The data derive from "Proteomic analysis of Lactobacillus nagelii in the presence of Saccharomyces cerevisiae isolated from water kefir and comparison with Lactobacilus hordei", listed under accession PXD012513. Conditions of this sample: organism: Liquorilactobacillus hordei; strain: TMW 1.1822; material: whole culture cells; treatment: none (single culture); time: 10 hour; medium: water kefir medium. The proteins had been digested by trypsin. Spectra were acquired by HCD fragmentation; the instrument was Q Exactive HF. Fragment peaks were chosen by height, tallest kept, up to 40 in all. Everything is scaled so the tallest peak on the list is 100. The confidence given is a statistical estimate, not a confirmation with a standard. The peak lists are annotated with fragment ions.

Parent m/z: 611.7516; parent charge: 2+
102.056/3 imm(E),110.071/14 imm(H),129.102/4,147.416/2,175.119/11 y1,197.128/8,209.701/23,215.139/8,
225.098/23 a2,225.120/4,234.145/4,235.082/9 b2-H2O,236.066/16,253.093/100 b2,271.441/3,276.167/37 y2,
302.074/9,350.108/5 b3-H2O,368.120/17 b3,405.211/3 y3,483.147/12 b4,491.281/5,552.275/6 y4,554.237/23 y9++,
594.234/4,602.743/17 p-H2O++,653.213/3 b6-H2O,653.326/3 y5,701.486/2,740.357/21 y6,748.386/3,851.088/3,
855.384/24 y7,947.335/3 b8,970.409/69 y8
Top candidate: DHDDSTFETR (confidence 99%)
Formula: C49H71N15O22; Theoretical neutral mass: 1221.4898 Da; Precursor error: -0.9 ppm; Explained intensity: 80%; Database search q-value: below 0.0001; Protein's organism: Liquorilactobacillus hordei; Observed mass: 1221.489 Da